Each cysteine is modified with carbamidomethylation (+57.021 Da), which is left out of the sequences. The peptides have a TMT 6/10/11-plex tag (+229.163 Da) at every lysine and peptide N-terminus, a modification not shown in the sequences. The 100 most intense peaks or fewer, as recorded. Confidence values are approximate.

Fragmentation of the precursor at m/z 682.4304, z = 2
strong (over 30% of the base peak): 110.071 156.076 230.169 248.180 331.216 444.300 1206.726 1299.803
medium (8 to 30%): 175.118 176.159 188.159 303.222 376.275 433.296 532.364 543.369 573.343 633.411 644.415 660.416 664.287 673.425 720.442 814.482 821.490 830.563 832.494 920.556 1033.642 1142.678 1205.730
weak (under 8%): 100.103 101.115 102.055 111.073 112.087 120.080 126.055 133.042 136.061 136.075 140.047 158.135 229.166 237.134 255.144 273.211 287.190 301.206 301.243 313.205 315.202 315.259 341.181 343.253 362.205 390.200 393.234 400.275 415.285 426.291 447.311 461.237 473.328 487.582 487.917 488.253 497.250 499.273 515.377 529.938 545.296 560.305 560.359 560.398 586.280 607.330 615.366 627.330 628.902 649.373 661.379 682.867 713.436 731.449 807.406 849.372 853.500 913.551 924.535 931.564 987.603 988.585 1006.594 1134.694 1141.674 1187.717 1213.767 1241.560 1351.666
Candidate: TIVTSTVGK (99%)
Mods: only the fixed ones | Molecular formula: C55[13C]8H112N12[15N]2O18 | Calculated mass: 1362.8488 Da | Mass error: -1.9 ppm | Explained intensity: 40% | Backbone bonds with an ion: 8 of 8 | Source protein: DNA polymerase (NEMVEDRAFT_v1g233970, A7RH52) | Position in protein: 980-988 | Species: Nematostella vectensis | Precursor neutral mass: 1362.846 Da | Order not fixed by the main ion series: none
Fragment annotation:
230.169,tag ion
331.216,b1
444.300,b2
821.490,y6
433.296,y2
543.369,b3
376.275,y1
920.556,y7
720.442,y5
644.415,b4
1033.642,y8
673.425,p-18(2+)
633.411,y4
303.222,a1
532.364,y3
814.482,b6-18
832.494,b6
913.551,b7-18
731.449,b5
931.564,b7
713.436,b5-18
426.291,b2-18
515.377,a3
988.585,b8
415.285,y2-18

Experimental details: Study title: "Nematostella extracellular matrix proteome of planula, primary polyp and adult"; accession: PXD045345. The sample under study is from Nematostella vectensis. The study defines the extracellular matrix proteome (matrisome) of the sea anemone Nematostella vectensis and how it changes across life stages. Decellularized mesoglea from planula larvae (3 dpf), primary polyps (10 dpf) and adults was analysed in biological triplicates by TMT9plex quantitative proteomics with high pH fractionation. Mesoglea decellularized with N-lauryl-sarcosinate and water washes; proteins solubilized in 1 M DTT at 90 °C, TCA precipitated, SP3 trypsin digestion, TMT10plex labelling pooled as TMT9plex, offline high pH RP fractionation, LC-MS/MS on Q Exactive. Peptides were generated by digestion with trypsin. Instrument for these spectra: Q Exactive.